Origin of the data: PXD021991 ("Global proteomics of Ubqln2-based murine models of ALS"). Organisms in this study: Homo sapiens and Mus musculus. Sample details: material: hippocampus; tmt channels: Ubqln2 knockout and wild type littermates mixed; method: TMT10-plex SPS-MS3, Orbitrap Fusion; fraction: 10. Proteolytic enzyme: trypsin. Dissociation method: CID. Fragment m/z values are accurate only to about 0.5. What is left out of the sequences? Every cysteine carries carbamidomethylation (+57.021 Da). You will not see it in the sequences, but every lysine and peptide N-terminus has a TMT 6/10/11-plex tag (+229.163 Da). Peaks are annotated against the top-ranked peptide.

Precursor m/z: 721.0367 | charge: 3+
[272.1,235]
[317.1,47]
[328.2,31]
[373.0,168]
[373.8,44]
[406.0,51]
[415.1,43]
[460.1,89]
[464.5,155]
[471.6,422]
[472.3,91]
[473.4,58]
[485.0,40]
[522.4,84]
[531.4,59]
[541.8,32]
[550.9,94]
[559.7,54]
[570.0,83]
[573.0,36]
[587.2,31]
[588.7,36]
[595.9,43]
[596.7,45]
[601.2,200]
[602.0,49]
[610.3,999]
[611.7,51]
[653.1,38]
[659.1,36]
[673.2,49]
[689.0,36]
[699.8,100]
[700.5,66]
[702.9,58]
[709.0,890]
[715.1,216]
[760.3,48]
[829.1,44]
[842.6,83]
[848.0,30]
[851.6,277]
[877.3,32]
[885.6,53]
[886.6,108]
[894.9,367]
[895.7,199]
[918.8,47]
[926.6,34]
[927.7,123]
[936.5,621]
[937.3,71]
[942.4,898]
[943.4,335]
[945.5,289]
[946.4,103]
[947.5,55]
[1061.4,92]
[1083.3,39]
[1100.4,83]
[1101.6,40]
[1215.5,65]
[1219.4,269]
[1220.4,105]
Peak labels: 272.1 y2; 373.0 y3; 460.1 y4; 942.4 y9; 471.6 y9^2+; 522.4 y10^2+; 1215.5 y12; 317.1 b1; 673.2 b5; 760.3 b6; 1061.4 b9; 559.7 b10^2+; 1219.4 b11; 610.3 b11^2+; 851.6 b16^2+; 894.9 b17^2+; 945.5 b18^2+; 541.8 y11-H2O^2+; 601.2 b11-H2O^2+; 936.5 b18-H2O^2+; 550.9 y11^2+ or b10-H2O^2+; 1100.4 y11 or b10-H2O; 715.1 p-H2O^3+; 373.8 y3 isotope; 943.4 y9 isotope; 1220.4 b11 isotope
Possible peptides: {"SPASTSSVN[Deamidated]GTPGSQLSTPR": 0.98}
Mods: deamidation on N9
Calculated monoisotopic mass: 2160.0861 Da
Mass error: +1.0 ppm
Measured neutral mass: 2160.088 Da
Order not fixed by the main ion series: P2-T5, S7-V8, P12-L16, P19-R20